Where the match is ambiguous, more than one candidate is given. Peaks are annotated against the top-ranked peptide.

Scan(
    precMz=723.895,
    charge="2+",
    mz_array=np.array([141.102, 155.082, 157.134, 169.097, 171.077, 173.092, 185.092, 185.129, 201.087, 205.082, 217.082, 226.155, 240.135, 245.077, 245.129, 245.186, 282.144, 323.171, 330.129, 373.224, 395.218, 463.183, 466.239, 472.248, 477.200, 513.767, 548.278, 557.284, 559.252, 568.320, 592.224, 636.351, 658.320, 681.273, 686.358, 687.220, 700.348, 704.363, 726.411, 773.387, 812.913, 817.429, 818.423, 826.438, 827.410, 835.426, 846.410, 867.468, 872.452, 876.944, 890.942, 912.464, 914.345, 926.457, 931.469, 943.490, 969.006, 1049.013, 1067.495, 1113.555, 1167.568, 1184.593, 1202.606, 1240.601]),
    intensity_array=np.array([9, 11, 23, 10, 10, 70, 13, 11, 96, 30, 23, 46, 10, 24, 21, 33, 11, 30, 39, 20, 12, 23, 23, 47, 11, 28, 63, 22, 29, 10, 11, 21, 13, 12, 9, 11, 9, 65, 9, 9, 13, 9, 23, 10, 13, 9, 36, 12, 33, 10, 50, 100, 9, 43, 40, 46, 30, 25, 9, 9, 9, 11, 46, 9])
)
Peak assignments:
173.09 a2
201.09 b2
240.14 internal PAA
245.19 y2
330.13 b3
472.25 b9^2
477.20 b4
513.77 b10-H2O^2
557.28 b11-H2O^2
686.36 b6-H2O
704.36 b6
872.45 b8
926.46 b9-NH3
943.49 b9
1113.56 b11-H2O
1184.59 b12-H2O
1202.61 b12
Possible sequences:
1) AEEFKVPAATSAII: 0.99
Molecular formula: C66H107N15O21
Share of listed intensity explained: 39%
Backbone bonds with an ion: 7 of 13
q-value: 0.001
Source protein: Ubiquitin-fold modifier 1 (Ufm1, P61961)
Taxon: Mus musculus
Precursor neutral mass: 1445.775 Da
Stretches of unproven order: A1-E2, K5-V6, P7-A8, T10-A12

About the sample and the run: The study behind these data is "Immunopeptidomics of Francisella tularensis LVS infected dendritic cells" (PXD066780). The peptides were measured without protease digestion. Source instrument: Q Exactive.